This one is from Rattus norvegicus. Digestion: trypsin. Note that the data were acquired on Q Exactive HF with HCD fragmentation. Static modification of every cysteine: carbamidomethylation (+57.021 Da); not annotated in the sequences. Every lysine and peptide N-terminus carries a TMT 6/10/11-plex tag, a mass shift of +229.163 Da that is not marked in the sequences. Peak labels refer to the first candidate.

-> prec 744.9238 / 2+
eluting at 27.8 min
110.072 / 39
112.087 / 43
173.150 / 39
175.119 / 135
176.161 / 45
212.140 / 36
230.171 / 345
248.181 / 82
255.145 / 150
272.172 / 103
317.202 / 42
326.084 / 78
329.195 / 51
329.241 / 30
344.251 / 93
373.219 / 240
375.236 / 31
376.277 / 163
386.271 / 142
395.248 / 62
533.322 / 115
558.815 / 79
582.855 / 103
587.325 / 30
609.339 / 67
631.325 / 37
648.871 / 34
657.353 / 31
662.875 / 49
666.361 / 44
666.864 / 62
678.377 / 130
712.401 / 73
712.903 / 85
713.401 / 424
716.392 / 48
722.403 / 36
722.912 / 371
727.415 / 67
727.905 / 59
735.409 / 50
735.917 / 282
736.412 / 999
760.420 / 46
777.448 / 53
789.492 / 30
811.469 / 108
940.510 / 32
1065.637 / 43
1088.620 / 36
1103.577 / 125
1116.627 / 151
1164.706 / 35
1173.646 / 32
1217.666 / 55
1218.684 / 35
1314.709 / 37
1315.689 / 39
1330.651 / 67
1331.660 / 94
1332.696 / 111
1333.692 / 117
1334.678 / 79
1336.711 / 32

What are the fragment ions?
175.12 y1 +R, 272.17 y2 +P, 373.22 y3 +T, 712.40 y6 +PLE, 811.47 y7 +V, 940.51 y8 +E, 1103.58 y9 +Y, 386.27 b1 +R, 678.38 b3 +YE, 777.45 b4 +V, 1116.63 b7 +PLE, 558.82 b7 2+, 1217.67 b8 +T, 609.34 b8 2+, 255.15 y2-NH3, 760.42 b4-NH3, 735.92 prec-H2O 2+, 736.41 prec-NH3 2+, 112.09 immonium R-NH3, 230.17 intact tag

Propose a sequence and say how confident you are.
* RYEVPLETPR (confidence 99%)

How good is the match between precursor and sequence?
m/z (calc) = 744.9222; error = +2.1 ppm.

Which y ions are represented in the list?
y1, y2, y3, y6, y7, y8 and y9.